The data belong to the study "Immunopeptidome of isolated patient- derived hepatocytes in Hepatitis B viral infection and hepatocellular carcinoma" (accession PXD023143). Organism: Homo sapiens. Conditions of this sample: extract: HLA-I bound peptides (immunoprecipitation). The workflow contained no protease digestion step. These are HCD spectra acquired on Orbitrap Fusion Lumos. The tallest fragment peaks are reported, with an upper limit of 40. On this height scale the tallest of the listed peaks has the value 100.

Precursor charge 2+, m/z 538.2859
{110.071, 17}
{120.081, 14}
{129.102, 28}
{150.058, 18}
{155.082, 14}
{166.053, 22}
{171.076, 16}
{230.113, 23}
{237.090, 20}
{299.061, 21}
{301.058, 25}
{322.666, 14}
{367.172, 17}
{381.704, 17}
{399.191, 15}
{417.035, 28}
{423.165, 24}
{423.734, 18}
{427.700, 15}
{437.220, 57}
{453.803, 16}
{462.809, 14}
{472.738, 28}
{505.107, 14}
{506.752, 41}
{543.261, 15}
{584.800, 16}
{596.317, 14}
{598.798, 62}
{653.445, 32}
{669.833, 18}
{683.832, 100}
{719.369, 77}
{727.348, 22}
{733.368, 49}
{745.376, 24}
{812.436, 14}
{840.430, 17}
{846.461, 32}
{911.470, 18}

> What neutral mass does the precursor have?
1074.557 Da, found by subtracting 1.00728 from the m/z and multiplying the difference by 2.

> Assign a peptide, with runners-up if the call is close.
TQHLQHQAL [99%]

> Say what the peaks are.
110.071 = Imm-H, 230.113 = b2, 367.172 = b3, 423.734 = y7^2, 437.220 = b7^2, 472.738 = b8^2, 596.317 = y5, 745.376 = b6, 846.461 = y7

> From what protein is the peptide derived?
WASH complex subunit 4 (WASHC4, Q2M389), residues 505 to 513.

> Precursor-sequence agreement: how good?
Computed m/z 538.2858, giving +0.2 ppm error.